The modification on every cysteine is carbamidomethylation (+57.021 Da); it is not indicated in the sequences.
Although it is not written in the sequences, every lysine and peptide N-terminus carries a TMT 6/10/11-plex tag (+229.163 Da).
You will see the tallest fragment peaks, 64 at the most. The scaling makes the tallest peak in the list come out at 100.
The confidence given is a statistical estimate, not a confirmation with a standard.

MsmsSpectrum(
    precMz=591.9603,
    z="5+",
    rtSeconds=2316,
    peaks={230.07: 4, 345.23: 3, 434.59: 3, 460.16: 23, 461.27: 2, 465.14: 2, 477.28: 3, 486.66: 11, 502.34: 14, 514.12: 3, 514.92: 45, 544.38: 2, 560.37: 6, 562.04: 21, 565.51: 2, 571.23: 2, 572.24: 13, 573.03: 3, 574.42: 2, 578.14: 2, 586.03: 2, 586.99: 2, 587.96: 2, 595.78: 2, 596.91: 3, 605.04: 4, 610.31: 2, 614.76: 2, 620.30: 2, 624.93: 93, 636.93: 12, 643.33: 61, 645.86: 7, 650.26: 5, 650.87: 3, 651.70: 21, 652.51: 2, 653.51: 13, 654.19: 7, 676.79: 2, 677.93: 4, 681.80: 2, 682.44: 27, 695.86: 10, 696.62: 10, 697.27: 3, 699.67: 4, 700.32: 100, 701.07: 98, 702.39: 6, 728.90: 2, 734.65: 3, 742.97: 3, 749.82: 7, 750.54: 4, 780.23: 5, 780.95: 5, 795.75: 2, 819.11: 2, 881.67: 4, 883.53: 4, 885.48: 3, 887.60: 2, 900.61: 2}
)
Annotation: y8 2+ 701.07, b11 3+ 643.33, y5 2+ 514.92, b2 460.16, b9 3+ 562.04, y11 3+ 651.70, b5 2+ 502.34, y3 572.24, y7 2+ 636.93, y9 2+ 749.82, b1 345.23, b2 isotope 461.27
Proposed peptides:
1. DDSVKPKPEEDVKPVK (confidence 0.99)
Mods: only the fixed ones; Elemental formula: C119[13C]20H232N25[15N]5O38; Monoisotopic mass: 2954.7667 Da; Error: -0.5 ppm; Backbone bonds with an ion: 8 of 15; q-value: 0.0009; Source protein: BRO1 domain-containing protein BROX (Brox, Q8K2Q7); Species: Mus musculus; Observed mass: 2954.765 Da

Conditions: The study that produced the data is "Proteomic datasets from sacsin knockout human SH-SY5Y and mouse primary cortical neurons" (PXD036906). Organism: Mus musculus. The digest was prepared with trypsin. Dissociation method: CID. Fragment m/z values are accurate only to about 0.5.